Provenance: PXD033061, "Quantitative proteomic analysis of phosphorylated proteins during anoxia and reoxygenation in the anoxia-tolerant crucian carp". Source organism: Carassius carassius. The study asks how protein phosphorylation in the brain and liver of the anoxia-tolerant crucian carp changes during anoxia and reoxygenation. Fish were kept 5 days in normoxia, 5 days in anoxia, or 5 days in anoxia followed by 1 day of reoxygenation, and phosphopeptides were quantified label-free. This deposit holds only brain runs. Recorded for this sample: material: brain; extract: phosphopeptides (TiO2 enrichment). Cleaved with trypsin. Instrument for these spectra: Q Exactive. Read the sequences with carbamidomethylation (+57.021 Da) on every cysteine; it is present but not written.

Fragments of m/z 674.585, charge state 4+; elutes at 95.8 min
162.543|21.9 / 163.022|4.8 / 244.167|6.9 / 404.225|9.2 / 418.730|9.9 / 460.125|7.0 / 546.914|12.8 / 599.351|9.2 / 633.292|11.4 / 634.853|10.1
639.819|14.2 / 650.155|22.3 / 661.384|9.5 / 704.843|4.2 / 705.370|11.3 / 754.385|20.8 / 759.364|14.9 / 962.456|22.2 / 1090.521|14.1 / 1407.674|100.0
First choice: ARRPPT(ph)PPPVEEVVQSEINDSAAR (90%)
Modifications: phosphorylation on T6 | Intensity explained: 58% | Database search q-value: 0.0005 | Precursor neutral mass: 2694.311 Da | Order not shown by the fragments: A1-T6, P7-E11, S16-I18, N19-D20, S21-R24
Annotation: y4 at 404.225, y6 at 633.292, y9 at 962.456, y10 at 1090.521, b6 at 759.364, b11++ at 639.819, b12 at 1407.674, b6-H3PO4 at 661.384